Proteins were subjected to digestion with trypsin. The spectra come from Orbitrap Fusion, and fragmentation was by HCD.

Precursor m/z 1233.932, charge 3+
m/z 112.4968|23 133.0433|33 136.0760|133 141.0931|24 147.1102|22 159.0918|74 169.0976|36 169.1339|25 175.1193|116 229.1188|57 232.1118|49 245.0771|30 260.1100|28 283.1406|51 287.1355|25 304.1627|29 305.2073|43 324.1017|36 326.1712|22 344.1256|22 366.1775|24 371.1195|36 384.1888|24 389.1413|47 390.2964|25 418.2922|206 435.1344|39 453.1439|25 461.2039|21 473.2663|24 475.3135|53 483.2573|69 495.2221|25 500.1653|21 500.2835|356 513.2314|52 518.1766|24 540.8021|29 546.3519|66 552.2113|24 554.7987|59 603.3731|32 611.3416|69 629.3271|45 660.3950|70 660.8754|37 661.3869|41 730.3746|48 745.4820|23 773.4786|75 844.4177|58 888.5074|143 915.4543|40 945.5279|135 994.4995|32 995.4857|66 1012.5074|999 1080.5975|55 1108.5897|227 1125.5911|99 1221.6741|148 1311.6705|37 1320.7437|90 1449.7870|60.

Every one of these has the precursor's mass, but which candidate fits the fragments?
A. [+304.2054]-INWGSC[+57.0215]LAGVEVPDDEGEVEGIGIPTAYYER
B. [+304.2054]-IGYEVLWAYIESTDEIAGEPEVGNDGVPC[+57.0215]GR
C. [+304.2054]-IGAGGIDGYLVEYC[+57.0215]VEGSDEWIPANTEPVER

Answer: C
b and y ions that find a matching peak: 4 for A, 3 for B and 22 for C.

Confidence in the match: 0.99
Fragment matches: 1012.5074 y9, 500.2835 y4, 1108.5897 b9, 418.2922 b1, 1221.6741 b10, 888.5074 b7, 945.5279 b8, 136.0760 imm(Y), 175.1193 y1, 1125.5911 y10, 1320.7437 b11, 773.4786 b6, 159.0918 imm(W), 660.3950 b5, 483.2573 y4-NH3, 995.4857 y9-NH3, 546.3519 b3, 1449.7870 b12, 844.4177 y7, 229.1188 internal ID, 1080.5975 a9, 475.3135 b2, 513.2314 internal PANTE, 283.1406 internal PAN, 730.3746 y6, 629.3271 y5, 915.4543 y8, 435.1344 internal EYC[+57.0215]-H2O, 1311.6705 y11, 324.1017 internal YC[+57.0215], 169.0976 internal PA, 133.0433 imm(C(cam)), 994.4995 y9-H2O, 603.3731 b4, 245.0771 internal DE, 304.1627 y2, 453.1439 internal EYC[+57.0215], 390.2964 a1, 287.1355 y2-NH3, 384.1888 internal PANT, 552.2113 internal VEYC[+57.0215], 745.4820 a6, 326.1712 internal EPV